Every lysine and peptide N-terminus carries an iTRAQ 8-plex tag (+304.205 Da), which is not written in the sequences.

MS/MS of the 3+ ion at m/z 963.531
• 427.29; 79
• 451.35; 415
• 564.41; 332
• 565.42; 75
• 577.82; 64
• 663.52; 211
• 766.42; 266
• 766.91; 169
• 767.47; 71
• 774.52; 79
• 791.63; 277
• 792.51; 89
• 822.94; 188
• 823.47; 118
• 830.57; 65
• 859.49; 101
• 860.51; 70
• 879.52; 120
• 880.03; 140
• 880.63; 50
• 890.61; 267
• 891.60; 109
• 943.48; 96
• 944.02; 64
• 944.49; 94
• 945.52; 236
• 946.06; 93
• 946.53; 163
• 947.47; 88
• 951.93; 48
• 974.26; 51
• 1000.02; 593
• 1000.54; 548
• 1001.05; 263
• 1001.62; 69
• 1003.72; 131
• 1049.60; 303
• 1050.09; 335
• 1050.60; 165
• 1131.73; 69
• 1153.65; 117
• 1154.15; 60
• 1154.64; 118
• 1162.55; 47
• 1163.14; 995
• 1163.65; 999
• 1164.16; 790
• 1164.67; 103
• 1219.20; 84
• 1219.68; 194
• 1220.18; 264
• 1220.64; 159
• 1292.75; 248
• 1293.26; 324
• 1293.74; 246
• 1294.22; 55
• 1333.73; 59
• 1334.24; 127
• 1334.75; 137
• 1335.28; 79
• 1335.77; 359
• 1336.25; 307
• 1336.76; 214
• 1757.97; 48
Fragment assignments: 451.35 = y1, 564.41 = y2, 565.42 = y2 13C, 663.52 = y3, 766.42 = b10++, 774.52 = y4-NH3, 791.63 = y4, 792.51 = y4 13C, 822.94 = b11++, 879.52 = b12++, 890.61 = y5, 891.60 = y5 13C, 943.48 = b13++, 1000.02 = b14++, 1003.72 = y6, 1049.60 = b15++, 1131.73 = y7, 1153.65 = b7, 1154.15 = b17-H2O++, 1163.14 = b17++, 1219.68 = b18++ or y18-H2O++, 1757.97 = b12
Potential peptides:
- QM(+15.99)SDEELSQYLLQLVQVLK: probable
Modified residues: oxidation on M2 | Elemental formula: C114[13C]14H214N30[15N]2O40S | Calculated monoisotopic mass: 2887.5826 Da | Bond coverage: 10 of 18 | Protein match: Phosphatidylinositol 4,5-bisphosphate 3-kinase catalytic subunit beta isoform (Pik3cb, Q8BTI9) | Protein positions: 623-641 | Species: Mus musculus | Precursor neutral mass: 2887.571 Da | Order not shown by the fragments: Q1-L7, S8-Y10

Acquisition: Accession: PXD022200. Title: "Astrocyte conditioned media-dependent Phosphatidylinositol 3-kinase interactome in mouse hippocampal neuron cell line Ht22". Taxonomy: Mus musculus. Protease used: trypsin. Spectra were acquired by CID fragmentation; the instrument was Orbitrap Fusion. The fragment scans are low resolution (about ±0.5 m/z).